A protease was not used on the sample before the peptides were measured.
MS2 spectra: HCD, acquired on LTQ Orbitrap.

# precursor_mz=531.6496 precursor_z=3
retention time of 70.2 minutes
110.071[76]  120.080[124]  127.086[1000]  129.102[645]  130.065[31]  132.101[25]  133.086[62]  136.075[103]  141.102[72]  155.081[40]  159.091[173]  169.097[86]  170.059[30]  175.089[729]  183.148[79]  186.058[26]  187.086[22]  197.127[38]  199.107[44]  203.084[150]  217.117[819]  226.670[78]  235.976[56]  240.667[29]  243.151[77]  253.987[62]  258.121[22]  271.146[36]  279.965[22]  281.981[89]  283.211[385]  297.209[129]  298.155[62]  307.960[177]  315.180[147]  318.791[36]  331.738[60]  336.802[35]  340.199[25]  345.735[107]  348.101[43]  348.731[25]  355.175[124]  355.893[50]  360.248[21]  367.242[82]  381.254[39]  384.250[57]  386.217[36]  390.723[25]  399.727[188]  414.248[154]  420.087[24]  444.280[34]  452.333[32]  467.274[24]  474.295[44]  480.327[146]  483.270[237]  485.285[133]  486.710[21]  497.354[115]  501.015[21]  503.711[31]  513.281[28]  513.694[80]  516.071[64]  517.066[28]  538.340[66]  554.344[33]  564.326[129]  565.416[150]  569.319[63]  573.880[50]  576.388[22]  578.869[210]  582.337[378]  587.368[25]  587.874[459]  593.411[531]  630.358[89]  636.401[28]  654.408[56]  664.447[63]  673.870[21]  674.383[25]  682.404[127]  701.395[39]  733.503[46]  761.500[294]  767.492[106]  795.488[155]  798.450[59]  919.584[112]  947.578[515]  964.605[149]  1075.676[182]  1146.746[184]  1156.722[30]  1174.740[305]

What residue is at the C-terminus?
Threonine (T).

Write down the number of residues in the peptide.
Its length is 14 residues.

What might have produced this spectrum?
AMPLRLLPAWKVPT 99%

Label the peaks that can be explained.
m/z 217.117: y2
m/z 175.089: a2
m/z 593.411: int. PLRLL
m/z 582.337: int. PAWKV
m/z 483.270: int. PAWK
m/z 399.727: y7²⁺
m/z 159.091: Imm-W
m/z 795.488: b7
m/z 414.248: int. WKV
m/z 203.084: b2
m/z 480.327: int. PLRL
m/z 485.285: int. AWKV
m/z 682.404: b6
m/z 355.175: int. PAW
m/z 767.492: a7
m/z 630.358: y5
m/z 367.242: int. PLR
m/z 569.319: b5
m/z 798.450: y7
m/z 654.408: a6
m/z 199.107: y2-H2O
m/z 701.395: y6
m/z 386.217: int. AWK
m/z 444.280: y4
m/z 390.723: y7-H2O²⁺

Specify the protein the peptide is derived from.
Metalloreductase STEAP3 (STEAP3, Q658P3), residues 203 to 216.

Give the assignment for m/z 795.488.
m/z 795.488: b7, the first 7 residues (AMPLRLL), charge 1+.